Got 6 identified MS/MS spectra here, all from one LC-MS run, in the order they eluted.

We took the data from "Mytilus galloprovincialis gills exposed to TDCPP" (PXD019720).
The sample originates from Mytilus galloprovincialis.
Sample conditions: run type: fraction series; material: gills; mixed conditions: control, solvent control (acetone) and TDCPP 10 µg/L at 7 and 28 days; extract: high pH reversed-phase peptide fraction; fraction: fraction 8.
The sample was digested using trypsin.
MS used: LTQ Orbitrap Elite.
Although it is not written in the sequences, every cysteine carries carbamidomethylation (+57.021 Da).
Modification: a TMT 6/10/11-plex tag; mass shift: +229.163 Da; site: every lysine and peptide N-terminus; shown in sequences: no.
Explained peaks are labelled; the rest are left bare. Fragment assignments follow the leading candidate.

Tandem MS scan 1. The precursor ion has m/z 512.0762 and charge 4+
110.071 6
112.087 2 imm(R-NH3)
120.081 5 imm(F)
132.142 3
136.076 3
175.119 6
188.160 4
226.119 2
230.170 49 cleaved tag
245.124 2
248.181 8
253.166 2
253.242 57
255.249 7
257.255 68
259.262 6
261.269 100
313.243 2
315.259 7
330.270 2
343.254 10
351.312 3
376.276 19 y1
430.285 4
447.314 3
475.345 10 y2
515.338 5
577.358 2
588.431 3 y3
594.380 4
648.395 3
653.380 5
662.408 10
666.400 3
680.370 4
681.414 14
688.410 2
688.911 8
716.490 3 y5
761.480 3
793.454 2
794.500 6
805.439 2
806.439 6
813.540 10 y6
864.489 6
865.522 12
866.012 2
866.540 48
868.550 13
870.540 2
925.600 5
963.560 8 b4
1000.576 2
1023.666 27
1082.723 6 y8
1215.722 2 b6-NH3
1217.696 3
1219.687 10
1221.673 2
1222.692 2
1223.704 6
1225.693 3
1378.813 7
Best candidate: KNFDLRPGAIVK (confidence 85%)

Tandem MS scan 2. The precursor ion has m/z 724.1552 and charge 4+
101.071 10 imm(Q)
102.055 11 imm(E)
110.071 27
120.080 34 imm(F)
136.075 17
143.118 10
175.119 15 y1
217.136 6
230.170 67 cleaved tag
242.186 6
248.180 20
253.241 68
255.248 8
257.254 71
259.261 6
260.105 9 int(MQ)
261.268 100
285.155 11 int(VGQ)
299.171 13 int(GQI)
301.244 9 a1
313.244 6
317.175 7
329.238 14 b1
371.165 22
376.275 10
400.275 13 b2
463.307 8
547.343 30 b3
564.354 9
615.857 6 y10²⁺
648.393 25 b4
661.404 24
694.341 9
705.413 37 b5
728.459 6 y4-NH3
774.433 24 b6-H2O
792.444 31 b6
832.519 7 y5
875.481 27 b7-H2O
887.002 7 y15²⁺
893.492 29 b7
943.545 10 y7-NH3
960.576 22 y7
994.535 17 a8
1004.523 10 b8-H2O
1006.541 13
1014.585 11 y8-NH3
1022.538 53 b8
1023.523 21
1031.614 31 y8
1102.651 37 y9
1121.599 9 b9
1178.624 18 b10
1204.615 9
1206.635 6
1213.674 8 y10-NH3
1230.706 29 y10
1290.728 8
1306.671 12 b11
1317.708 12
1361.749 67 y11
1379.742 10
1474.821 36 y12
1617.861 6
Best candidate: VAFTGSTEVGQIIMQAAGASNVKR (confidence 99%)

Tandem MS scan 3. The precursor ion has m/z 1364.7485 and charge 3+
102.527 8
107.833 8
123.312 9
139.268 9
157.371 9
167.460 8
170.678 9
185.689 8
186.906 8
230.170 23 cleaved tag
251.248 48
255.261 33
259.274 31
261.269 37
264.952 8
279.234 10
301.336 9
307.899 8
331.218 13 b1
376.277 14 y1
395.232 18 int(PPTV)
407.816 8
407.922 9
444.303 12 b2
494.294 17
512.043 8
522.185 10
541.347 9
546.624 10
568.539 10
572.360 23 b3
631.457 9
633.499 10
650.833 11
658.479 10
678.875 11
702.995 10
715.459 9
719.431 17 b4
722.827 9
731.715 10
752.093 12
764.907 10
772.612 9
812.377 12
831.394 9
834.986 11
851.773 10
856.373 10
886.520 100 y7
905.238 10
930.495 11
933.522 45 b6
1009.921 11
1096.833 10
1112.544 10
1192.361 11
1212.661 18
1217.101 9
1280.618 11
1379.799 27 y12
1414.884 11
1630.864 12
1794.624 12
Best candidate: TIQFVDWCPTGFKVGINYQPPTVVPGGDLAK (confidence 90%)

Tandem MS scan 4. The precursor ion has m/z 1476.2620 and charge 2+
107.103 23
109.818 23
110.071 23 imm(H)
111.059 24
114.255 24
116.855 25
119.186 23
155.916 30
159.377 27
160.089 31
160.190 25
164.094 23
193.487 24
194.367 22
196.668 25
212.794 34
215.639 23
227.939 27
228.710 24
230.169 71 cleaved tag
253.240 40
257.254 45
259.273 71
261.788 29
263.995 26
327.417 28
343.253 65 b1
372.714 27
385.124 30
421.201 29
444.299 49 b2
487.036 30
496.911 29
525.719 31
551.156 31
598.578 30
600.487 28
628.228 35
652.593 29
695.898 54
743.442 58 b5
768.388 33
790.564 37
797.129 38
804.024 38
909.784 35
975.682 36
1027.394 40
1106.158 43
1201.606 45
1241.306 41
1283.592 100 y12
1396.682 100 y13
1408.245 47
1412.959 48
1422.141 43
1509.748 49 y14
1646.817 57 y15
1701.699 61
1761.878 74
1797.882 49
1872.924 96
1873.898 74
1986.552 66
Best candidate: LTTPTYGDLNHLISATMSGVTTCLR (confidence 90%)

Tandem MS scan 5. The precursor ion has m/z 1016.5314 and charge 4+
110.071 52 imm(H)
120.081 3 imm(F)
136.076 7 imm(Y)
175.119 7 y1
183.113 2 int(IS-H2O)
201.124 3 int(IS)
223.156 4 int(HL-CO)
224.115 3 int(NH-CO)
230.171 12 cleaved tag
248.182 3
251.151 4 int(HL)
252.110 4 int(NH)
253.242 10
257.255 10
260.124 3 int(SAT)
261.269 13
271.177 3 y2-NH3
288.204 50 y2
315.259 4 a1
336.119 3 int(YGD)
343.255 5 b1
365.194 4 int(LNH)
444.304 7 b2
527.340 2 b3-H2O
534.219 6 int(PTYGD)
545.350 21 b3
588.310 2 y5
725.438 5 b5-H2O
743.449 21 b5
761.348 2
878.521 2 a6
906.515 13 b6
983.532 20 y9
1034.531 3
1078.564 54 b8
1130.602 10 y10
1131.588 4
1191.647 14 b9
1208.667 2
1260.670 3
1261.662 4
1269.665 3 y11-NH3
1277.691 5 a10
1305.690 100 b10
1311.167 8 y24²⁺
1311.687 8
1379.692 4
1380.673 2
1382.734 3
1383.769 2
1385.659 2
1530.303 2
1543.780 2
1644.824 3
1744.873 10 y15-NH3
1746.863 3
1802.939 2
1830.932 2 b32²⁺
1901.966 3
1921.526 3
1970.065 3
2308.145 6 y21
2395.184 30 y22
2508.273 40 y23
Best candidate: LTTPTYGDLNHLISATMSGVTTCLRFPGQLNADLR (confidence 99%)

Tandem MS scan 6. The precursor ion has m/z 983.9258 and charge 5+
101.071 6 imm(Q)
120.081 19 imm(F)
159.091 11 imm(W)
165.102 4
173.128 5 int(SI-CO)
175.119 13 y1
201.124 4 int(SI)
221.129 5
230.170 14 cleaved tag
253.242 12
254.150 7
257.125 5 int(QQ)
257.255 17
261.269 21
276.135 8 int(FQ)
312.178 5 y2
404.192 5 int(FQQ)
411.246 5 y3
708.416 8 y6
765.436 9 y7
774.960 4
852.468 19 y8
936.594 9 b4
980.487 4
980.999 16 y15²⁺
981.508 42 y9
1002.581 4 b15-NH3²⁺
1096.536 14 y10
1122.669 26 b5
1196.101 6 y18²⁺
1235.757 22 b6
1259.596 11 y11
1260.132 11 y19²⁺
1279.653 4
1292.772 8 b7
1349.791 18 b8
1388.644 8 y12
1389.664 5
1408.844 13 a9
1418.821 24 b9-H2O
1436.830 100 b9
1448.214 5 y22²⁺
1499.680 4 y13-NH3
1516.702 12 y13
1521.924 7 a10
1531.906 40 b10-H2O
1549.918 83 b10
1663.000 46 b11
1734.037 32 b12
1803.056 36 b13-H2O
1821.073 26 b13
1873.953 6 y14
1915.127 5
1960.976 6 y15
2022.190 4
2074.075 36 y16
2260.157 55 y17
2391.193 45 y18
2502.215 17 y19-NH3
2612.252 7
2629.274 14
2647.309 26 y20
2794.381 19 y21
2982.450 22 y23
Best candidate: KYSVWIGGSILASLSTFQQMWISKQEYDESGPSIVHR (confidence 99%)